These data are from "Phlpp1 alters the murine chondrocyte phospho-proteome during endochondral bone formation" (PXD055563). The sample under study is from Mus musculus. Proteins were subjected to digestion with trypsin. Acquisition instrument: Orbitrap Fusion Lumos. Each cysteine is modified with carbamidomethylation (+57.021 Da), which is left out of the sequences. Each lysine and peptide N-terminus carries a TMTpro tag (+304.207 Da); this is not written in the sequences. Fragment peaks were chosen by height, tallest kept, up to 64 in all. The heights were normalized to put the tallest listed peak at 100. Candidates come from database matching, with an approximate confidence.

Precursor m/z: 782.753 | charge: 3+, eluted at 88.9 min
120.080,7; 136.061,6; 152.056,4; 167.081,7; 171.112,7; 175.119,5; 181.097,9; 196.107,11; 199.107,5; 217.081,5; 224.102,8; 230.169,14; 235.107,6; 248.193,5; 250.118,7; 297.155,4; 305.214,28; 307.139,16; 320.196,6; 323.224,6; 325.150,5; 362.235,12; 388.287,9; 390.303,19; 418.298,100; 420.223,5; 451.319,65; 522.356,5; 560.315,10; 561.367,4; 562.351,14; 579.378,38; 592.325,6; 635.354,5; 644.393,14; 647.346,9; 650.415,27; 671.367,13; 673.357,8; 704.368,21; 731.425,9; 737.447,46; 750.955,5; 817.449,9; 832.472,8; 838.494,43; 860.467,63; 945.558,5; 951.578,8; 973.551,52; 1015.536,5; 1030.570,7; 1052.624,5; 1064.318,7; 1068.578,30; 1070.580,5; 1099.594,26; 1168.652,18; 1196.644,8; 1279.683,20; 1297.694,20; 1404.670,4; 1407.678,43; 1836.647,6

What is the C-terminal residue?
It is lysine (K).

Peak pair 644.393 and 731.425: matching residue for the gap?
That is a gap of 87.032, so it matches serine (S) (residue mass 87.032).

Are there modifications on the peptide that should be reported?
Yes, it carries phosphorylation on S8.

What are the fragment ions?
y1 (451.319); y2 (579.378); y3 (650.415); y4 (737.447); y5 (838.494); y6 (951.578); y7 (1052.624); b1 (418.298); b3 (644.393); b4 (731.425); b5 (860.467); b6 (973.551); b7 (1030.570); y2-H2O (561.367); y2-NH3 (562.351); b8-H3PO4 (1099.594); b9-H3PO4 (1196.644); b10-H3PO4 (1297.694); a1 (390.303); a5 (832.472); a6 (945.558); int LG (171.112); int PT-H2O (181.097); int PT (199.107); int ES (217.081); intact tag (305.214)

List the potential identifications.
IPESELGS[Phospho]PTLTSAQK, confident

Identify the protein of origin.
Tetratricopeptide repeat, ankyrin repeat and coiled-coil containing 2 (Tanc2, A0A140LJD2), residues 98 to 113.

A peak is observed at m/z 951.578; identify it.
The ion at m/z 951.578 is y6, corresponding to the last 6 residues (LTSAQK), charge 1+.

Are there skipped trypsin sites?
None.